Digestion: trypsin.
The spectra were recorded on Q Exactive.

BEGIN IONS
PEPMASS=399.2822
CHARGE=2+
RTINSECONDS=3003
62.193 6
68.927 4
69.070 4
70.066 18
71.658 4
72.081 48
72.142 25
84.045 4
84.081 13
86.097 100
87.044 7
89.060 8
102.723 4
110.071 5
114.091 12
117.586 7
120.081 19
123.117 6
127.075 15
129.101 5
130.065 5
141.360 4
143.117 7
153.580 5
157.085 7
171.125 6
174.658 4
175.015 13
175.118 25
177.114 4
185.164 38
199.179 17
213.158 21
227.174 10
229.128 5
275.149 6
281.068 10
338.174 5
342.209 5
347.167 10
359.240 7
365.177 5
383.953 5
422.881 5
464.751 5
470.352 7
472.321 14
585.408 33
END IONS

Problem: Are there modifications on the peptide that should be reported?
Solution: Negative.

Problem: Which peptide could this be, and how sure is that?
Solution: VLLLIAR
P(correct): 95%

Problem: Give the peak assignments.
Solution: {"immonium V": 72.08, "immonium L/I": 86.10, "y1+": 175.12, "a2+": 185.16, "internal LL-CO": 199.18, "b2+": 213.16, "internal LL": 227.17, "y2-NH3+": 229.13, "y3-NH3+": 342.21, "y3+": 359.24, "y4+": 472.32, "y5+": 585.41}

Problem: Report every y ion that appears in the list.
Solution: y1, y3, y4 and y5.

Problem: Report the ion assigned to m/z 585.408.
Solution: The peak at m/z 585.408 belongs to y5+, i.e. the last 5 residues (LLIAR), charge 1+.